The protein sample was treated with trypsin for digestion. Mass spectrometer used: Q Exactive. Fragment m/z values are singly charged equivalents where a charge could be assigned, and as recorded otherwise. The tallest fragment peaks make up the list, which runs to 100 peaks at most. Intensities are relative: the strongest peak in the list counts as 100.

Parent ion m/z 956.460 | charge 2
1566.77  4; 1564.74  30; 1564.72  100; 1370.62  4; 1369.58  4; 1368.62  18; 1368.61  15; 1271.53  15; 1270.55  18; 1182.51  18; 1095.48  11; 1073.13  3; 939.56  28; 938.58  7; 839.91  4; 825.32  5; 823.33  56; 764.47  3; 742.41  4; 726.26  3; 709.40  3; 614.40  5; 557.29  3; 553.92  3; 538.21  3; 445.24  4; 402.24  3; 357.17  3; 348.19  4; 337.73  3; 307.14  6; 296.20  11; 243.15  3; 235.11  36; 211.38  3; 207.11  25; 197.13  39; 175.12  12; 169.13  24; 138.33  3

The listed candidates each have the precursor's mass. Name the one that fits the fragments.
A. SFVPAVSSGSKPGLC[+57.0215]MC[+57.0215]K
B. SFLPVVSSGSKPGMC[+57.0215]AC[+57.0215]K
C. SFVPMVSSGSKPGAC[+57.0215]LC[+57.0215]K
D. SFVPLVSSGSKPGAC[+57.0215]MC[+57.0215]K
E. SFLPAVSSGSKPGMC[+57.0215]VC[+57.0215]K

Candidate B.

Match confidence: confident
Assigned peaks: y(2) 307.14, y(4) 538.21, y(7) 823.33, y(10) 1095.48, y(11) 1182.51, y(13) 1368.61, y(15) 1564.72, b(2) 235.11, b(3) 348.19, b(4) 445.24, a(2) 207.11, PV-CO internal 169.13, PV internal 197.13, PVV internal 296.20